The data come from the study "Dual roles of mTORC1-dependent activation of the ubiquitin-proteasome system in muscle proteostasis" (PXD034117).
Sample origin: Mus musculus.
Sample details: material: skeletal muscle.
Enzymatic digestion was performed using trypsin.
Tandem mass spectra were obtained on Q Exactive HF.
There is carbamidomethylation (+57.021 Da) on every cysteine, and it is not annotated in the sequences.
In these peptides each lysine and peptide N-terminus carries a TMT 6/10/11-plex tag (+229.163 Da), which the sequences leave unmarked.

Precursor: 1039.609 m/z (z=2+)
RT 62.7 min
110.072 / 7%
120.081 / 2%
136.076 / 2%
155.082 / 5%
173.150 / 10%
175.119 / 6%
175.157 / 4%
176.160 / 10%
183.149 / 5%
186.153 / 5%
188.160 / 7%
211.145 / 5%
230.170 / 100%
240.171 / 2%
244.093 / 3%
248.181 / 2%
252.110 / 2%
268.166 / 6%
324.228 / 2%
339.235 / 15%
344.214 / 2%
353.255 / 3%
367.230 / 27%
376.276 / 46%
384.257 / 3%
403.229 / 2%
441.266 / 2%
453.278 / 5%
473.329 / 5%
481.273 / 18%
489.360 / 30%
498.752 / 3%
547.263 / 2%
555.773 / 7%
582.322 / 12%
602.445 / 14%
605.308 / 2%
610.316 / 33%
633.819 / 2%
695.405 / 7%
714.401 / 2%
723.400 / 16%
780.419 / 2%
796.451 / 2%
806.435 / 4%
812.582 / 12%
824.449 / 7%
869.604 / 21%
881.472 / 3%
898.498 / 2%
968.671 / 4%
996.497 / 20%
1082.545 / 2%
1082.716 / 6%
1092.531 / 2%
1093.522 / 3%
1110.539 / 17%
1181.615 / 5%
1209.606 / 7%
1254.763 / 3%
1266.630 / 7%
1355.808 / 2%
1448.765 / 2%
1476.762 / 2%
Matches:
#1 HNELTGDNVGPLILK (99%)
Modifications: only the fixed ones | Matched intensity: 87% | Cleavages seen: 13 of 14 | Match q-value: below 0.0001 | From protein: CDGSH iron-sulfur domain-containing protein 2 (Cisd2, Q9CQB5) | Protein positions: 117-131
Ions assigned:
230.17  cleaved tag
376.28  y1
610.32  b3
489.36  y2
367.23  b1
869.60  y6
996.50  b7
481.27  b2
1110.54  b8
723.40  b4
339.24  a1
602.45  y3
582.32  a3
812.58  y5
824.45  b5
695.41  a4
555.77  b8^2
1266.63  b10
110.07  Imm-H
1209.61  b9
268.17  GPL internal
1082.72  y8
155.08  GP internal
183.15  PL-CO internal
211.15  PL internal
1181.62  a9
453.28  a2
968.67  y7
806.44  b5-H2O
498.75  b7^2
881.47  b6
1093.52  b8-NH3
1254.76  y10
244.09  NE internal
605.31  b9^2
1476.76  b12
1448.77  a12
633.82  b10^2
1355.81  y11
324.23  PLI internal
1082.55  a8
547.26  b8-NH3^2
796.45  a5
1092.53  b8-H2O